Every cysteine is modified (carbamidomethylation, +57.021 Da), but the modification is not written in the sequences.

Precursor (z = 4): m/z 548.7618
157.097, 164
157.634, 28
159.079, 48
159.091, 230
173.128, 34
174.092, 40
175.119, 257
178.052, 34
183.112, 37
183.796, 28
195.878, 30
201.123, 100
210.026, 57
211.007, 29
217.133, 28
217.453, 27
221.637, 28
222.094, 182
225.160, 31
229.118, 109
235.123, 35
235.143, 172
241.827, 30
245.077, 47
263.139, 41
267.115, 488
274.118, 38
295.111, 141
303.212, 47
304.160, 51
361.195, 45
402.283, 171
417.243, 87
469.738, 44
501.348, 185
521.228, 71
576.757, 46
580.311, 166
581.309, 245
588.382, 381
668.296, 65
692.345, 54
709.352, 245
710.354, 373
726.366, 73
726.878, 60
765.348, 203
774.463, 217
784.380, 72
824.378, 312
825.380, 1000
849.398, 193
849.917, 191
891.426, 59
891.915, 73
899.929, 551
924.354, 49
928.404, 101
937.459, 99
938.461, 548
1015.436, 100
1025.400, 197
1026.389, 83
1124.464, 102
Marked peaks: y1 +R = 175.119, y2 +K = 303.212, y3 +V = 402.283, y4 +V = 501.348, y5 +S = 588.382, y6 +W = 774.463, y11^2 = 726.366, y13^2 +MD = 849.398, y14^2 +T = 899.929, b2 +MY = 295.111, y14-NH3^2 = 891.426, a2 = 267.115, immonium W = 159.091
Interpretation: MYVTMDRYENDWSVVKR
Reliability: 0.99
Chemical formula: C96H146N26O29S2; Bond coverage: 10 of 16; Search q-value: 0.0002; Observed mass: 2191.018 Da; Order not shown by the fragments: M1-Y2, M5-D6, R7-D11

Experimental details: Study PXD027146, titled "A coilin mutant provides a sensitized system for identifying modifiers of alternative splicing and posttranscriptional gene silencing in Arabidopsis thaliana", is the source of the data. Sampled organism(s): Arabidopsis thaliana. Proteins were proteolysed with trypsin. MS instrument: Q Exactive | fragmentation: HCD.